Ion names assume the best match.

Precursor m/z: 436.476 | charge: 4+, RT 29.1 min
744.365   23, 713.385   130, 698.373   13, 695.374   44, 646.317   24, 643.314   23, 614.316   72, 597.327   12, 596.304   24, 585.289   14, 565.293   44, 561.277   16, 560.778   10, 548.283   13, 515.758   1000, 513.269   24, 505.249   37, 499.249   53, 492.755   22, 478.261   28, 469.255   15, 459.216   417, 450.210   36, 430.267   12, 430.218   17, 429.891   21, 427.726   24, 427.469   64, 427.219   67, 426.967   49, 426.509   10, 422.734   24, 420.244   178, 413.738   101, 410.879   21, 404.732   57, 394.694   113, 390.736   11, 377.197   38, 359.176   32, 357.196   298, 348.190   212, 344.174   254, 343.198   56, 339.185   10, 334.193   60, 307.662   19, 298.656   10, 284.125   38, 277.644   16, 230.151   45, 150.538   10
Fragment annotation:
348.190,b(7)-H2O++
357.196,b(7)++
394.694,y(7)++
404.732,b(8)-H2O++
413.738,b(8)++
450.210,y(8)-H2O++
459.216,y(8)++
469.255,b(9)-H2O++
478.261,b(9)++
515.758,y(9)++
643.314,y(6)-NH3
695.374,b(7)-H2O
713.385,b(7)
744.365,y(13)++
Proposed peptide: LAAEKEALEQVAEEGR, probability 0.40

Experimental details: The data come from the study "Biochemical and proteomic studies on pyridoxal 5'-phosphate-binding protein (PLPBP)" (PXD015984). Biological source: Homo sapiens. The sample: treatment: DSSO cross-linking. The protease used was trypsin. How were the spectra acquired? On Orbitrap Fusion ETD, using CID.